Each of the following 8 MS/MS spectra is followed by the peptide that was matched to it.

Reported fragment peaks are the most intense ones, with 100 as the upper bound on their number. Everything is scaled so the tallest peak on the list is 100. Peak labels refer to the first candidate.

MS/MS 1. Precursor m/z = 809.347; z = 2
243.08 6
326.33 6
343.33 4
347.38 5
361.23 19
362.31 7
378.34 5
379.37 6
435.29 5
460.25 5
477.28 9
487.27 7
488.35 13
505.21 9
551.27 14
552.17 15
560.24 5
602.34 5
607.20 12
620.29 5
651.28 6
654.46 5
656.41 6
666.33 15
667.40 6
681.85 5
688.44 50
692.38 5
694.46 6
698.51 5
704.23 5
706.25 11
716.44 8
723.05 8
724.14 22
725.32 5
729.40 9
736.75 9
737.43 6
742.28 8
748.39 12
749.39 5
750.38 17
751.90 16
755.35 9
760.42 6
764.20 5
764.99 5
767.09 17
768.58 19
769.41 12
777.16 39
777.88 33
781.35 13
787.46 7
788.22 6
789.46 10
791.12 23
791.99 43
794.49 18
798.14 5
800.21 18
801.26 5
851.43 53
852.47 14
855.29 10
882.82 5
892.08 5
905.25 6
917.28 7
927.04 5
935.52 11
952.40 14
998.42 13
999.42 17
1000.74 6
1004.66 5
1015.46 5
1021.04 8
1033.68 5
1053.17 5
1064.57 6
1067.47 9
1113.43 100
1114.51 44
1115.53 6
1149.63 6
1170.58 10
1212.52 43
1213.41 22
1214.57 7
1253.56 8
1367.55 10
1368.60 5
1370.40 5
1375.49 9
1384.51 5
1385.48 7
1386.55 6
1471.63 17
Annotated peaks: [(347.38, "y3 +ISK"), (551.27, "y5 +GM(ox)"), (666.33, "y6 +D"), (737.43, "y7 +A"), (794.49, "y8 +G"), (851.43, "y9 +G"), (998.42, "y10 +M(ox)"), (1113.43, "y11 +D"), (1212.52, "y12 +V"), (1375.49, "y13 +Y"), (688.44, "y13++"), (724.14, "y14++ +A"), (243.08, "b3 +GNA"), (505.21, "b5 +YV"), (620.29, "b6 +D"), (952.40, "b10"), (1067.47, "b11 +D"), (1384.51, "b14 +GM(ox)I"), (1471.63, "b15 +S"), (487.27, "b5-H2O"), (488.35, "b5-NH3"), (602.34, "b6-H2O"), (750.38, "b7-NH3"), (1253.56, "b13-H2O"), (1367.55, "b14-NH3"), (477.28, "a5 or y4-NH3"), (800.21, "prec-H2O++"), (667.40, "y6 13C"), (852.47, "y9 13C"), (1114.51, "y11 13C"), (1213.41, "y12 13C"), (1368.60, "b14-NH3 13C")]
Candidate sequences:
1) GNAYVDM(ox)GGADGM(ox)ISK	99%
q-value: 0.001
Precursor neutral mass: 1616.679 Da
Residues the ladder does not order: G1-N2, G12-M13

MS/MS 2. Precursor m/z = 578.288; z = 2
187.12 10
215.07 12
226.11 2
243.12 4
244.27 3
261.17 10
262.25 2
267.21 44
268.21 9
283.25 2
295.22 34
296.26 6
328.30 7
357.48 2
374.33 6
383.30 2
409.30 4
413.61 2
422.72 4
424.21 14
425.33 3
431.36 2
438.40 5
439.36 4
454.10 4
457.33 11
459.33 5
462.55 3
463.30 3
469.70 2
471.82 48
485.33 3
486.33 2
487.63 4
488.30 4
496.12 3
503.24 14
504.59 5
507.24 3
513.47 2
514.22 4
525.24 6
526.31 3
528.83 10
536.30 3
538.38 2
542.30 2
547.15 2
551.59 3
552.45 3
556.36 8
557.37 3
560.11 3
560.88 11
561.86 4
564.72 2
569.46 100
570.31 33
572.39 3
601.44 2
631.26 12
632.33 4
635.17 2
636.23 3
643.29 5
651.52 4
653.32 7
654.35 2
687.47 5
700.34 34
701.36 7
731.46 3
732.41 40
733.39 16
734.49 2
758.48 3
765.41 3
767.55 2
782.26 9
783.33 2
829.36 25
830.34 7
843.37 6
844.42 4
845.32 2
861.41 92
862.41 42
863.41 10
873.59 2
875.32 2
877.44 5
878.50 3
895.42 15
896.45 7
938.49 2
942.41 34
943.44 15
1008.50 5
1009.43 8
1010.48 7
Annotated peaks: [(261.17, "y2 +NK"), (374.33, "y3 +I"), (503.24, "y4 +E"), (631.26, "y5 +Q"), (732.41, "y6 +T"), (861.41, "y7 +E"), (1008.50, "y8 +F"), (295.22, "b2 +FF"), (424.21, "b3 +E"), (525.24, "b4 +T"), (653.32, "b5 +Q"), (782.26, "b6 +E"), (895.42, "b7 +I"), (1009.43, "b8 +N"), (485.33, "y4-H2O"), (507.24, "b4-H2O"), (636.23, "b5-NH3"), (765.41, "b6-NH3"), (877.44, "b7-H2O"), (267.21, "a2"), (569.46, "prec-H2O++"), (425.33, "b3 13C"), (526.31, "b4 13C"), (632.33, "y5 13C"), (654.35, "b5 13C"), (733.39, "y6 13C"), (783.33, "b6 13C"), (862.41, "y7 13C"), (896.45, "b7 13C")]
Candidate sequences:
1) FFETQEINK	99%
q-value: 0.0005
Precursor neutral mass: 1154.561 Da
Residues the ladder does not order: none

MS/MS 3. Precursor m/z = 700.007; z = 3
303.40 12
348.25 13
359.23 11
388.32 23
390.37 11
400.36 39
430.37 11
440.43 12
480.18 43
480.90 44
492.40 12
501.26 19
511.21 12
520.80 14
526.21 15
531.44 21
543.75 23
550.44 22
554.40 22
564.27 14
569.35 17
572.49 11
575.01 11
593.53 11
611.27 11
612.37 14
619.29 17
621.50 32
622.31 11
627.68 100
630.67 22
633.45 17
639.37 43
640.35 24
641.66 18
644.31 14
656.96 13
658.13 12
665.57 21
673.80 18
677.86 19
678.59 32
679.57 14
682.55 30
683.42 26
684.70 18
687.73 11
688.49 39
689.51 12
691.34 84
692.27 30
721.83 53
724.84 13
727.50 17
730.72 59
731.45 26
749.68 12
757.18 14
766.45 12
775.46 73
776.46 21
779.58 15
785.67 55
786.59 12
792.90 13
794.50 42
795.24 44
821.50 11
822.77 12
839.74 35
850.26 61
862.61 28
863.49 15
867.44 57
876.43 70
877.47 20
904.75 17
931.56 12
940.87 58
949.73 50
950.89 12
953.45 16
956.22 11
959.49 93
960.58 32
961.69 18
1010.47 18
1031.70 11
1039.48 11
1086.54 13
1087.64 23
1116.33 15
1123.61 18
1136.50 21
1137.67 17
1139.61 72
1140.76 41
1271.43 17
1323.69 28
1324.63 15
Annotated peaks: [(303.40, "y2 +QR"), (400.36, "y3 +P"), (531.44, "y4 +M"), (678.59, "y5 +F"), (775.46, "y6 +P"), (862.61, "y7 +S"), (959.49, "y8 +P"), (630.67, "y11++ +NDA"), (730.72, "y13++ +SI"), (794.50, "y15++ +GA"), (949.73, "y17++ +FY"), (348.25, "b3 +SLF"), (511.21, "b4 +Y"), (639.37, "b6 +GA"), (953.45, "b9 +SIN"), (1139.61, "b11 +DA"), (1323.69, "b13 +PS"), (850.26, "b16++ +PFM"), (821.50, "b8-H2O"), (679.57, "y5 13C"), (776.46, "y6 13C"), (863.49, "y7 13C"), (960.58, "y8 13C"), (1140.76, "b11 13C"), (1324.63, "b13 13C")]
Candidate sequences:
1) SLFYGASINDAPSPFMPQR	99%
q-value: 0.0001
Precursor neutral mass: 2096.999 Da
Residues the ladder does not order: S1-L2, G5-A6, S7-I8, D10-A11, Q18-R19

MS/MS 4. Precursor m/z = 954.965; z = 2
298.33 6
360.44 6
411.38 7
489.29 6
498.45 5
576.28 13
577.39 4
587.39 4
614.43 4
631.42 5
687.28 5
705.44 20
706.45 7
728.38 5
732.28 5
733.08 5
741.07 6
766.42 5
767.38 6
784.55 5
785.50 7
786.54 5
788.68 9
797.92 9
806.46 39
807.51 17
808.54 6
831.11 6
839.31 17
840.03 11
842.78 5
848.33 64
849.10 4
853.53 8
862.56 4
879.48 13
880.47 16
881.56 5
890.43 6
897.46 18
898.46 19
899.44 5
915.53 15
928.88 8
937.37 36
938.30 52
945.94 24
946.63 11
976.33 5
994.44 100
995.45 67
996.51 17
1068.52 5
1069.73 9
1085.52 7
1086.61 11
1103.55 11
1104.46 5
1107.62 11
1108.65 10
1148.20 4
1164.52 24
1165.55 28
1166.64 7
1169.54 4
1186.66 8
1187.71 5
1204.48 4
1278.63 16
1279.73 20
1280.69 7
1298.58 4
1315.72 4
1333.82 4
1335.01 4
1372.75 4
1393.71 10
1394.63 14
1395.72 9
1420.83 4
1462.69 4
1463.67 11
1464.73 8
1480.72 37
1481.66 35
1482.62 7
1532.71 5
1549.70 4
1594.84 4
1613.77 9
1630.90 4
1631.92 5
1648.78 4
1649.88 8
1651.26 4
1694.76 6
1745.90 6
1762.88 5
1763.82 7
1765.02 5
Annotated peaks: [(489.29, "y4"), (576.28, "y5 +S"), (705.44, "y6 +E"), (806.46, "y7 +T"), (937.37, "y8 +M"), (994.44, "y9 +G"), (1107.62, "y10 +I"), (1164.52, "y11 +G"), (1278.63, "y12 +N"), (1393.71, "y13 +D"), (1480.72, "y14 +S"), (1694.76, "y16 +TI"), (848.33, "y16++"), (631.42, "b6"), (915.53, "b9 +NGI"), (1103.55, "b11 +GM"), (1204.48, "b12 +T"), (1420.83, "b14 +ES"), (1549.70, "b15 +E"), (1648.78, "b16 +V"), (1762.88, "b17 +N"), (687.28, "y6-H2O"), (1462.69, "y14-H2O"), (1463.67, "y14-NH3"), (298.33, "b3-H2O"), (411.38, "b4-H2O"), (728.38, "b7-NH3"), (784.55, "b8-H2O"), (785.50, "b8-NH3"), (897.46, "b9-H2O"), (898.46, "b9-NH3"), (1085.52, "b11-H2O"), (1086.61, "b11-NH3"), (1186.66, "b12-H2O"), (1315.72, "b13-H2O"), (1532.71, "b15-NH3"), (1630.90, "b16-H2O"), (1745.90, "b17-NH3"), (945.94, "prec-H2O++"), (577.39, "y5 13C"), (706.45, "y6 13C"), (807.51, "y7 13C"), (899.44, "b9-NH3 13C"), (995.45, "y9 13C"), (1104.46, "b11 13C"), (1108.65, "y10 13C"), (1464.73, "y14-NH3 13C"), (1481.66, "y14 13C")]
Candidate sequences:
1) TITISDNGIGMTESEVNK	99%
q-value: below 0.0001
Precursor neutral mass: 1907.915 Da
Residues the ladder does not order: T1-I2, T3-I4

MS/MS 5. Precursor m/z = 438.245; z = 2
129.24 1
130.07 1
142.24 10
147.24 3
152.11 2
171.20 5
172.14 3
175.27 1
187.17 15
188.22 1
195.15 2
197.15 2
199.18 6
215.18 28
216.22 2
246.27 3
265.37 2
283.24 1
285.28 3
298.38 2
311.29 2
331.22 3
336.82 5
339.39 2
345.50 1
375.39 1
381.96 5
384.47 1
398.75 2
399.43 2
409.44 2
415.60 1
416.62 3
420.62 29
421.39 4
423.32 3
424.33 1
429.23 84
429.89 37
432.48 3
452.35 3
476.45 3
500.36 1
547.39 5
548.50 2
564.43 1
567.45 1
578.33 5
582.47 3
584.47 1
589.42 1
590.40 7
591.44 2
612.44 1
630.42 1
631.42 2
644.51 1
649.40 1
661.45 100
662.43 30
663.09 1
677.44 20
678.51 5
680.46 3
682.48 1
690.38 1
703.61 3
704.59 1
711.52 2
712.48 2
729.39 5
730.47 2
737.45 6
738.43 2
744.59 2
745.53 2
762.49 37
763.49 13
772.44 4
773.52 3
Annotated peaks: [(147.24, "y1 +K"), (246.27, "y2 +V"), (432.48, "y4 +SV"), (547.39, "y5 +D"), (661.45, "y6 +N"), (331.22, "y6++"), (762.49, "y7 +T"), (381.96, "y7++"), (215.18, "b2 +IT"), (729.39, "b7"), (711.52, "b7-H2O"), (187.17, "a2"), (429.23, "prec-H2O++"), (548.50, "y5 13C"), (662.43, "y6 13C"), (730.47, "b7 13C"), (763.49, "y7 13C")]
Candidate sequences:
1) ITNDSVVK	99%
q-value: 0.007
Precursor neutral mass: 874.475 Da
Residues the ladder does not order: S5-V6

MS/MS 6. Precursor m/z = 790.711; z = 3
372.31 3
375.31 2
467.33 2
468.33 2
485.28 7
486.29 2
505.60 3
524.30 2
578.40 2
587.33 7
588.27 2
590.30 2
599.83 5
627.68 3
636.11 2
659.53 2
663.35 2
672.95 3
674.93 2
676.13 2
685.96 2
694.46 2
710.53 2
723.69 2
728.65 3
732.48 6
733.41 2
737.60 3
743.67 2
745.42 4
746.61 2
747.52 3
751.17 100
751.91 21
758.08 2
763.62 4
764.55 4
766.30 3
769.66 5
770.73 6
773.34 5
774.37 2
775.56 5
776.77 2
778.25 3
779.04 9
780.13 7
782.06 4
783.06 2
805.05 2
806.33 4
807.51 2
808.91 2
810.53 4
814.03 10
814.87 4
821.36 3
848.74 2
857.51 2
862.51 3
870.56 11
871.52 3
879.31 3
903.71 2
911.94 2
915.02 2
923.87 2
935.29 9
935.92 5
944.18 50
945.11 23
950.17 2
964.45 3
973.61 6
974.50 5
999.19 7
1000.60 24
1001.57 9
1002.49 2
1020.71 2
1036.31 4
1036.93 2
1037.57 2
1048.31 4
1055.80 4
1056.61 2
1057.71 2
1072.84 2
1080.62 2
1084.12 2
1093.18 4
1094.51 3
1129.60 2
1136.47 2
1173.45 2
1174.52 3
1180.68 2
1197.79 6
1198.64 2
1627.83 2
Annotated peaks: [(751.17, "y7"), (766.30, "b7"), (879.31, "b8 +L"), (1173.45, "b10 +M(ox)M(ox)")]
Candidate sequences:
1) HAIDQSNLM(ox)M(ox)PTFTGGIVYDK	95%
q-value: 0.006
Precursor neutral mass: 2369.111 Da
Residues the ladder does not order: H1-N7, P11-T14, G15-K21

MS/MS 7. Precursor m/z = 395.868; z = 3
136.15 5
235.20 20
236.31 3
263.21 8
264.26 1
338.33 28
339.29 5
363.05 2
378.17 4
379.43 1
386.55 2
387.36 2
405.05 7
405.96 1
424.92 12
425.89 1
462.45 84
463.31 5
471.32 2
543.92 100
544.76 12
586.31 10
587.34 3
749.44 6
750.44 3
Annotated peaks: [(338.33, "y2 +YR"), (405.05, "y7++"), (462.45, "y8++ +D"), (543.92, "y9++ +Y"), (263.21, "b2 +VY"), (378.17, "b3 +D"), (424.92, "b8++"), (235.20, "a2"), (136.15, "imm(Y)")]
Candidate sequences:
1) VYDAGVKDYR	90%
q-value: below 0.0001
Precursor neutral mass: 1184.582 Da
Residues the ladder does not order: A4-D8, Y9-R10

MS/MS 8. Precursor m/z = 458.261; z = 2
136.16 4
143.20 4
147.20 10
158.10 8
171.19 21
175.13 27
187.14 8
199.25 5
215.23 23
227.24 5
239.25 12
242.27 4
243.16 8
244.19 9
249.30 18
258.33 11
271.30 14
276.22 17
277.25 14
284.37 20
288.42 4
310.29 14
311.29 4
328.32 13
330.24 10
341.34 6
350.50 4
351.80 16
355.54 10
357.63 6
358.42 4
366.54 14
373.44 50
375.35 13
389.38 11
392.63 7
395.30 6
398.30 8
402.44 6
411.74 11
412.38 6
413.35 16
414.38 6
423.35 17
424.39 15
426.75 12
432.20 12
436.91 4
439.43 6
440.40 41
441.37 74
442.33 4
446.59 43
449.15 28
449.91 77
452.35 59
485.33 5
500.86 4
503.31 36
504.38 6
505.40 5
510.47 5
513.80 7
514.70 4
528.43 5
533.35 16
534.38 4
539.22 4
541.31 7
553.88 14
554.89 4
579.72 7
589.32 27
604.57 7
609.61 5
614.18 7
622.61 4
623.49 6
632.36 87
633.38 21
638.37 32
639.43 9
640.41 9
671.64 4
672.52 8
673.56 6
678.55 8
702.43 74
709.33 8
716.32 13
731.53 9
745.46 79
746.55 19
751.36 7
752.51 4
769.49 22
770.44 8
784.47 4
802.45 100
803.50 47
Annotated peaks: [(147.20, "y1 +K"), (276.22, "y2 +E"), (375.35, "y3 +V"), (503.31, "y4 +Q"), (632.36, "y5 +E"), (745.46, "y6 +L"), (373.44, "y6++"), (802.45, "y7 +G"), (171.19, "b2 +LG"), (284.37, "b3 +L"), (413.35, "b4 +E"), (541.31, "b5 +Q"), (640.41, "b6 +V"), (769.49, "b7 +E"), (485.33, "y4-H2O"), (784.47, "y7-H2O"), (395.30, "b4-H2O"), (623.49, "b6-NH3"), (751.36, "b7-H2O"), (143.20, "a2"), (414.38, "b4 13C"), (504.38, "y4 13C"), (633.38, "y5 13C"), (746.55, "y6 13C"), (770.44, "b7 13C"), (803.50, "y7 13C")]
Candidate sequences:
1) LGLEQVEK	99%
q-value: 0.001
Precursor neutral mass: 914.507 Da
Residues the ladder does not order: none

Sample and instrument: Species listed for the study: Bathymodiolus thermophilus and Bathymodiolus azoricus. Sample conditions: material: gill tissue. The protease used was trypsin. Low-resolution MS/MS; allow 0.5 m/z on fragment masses.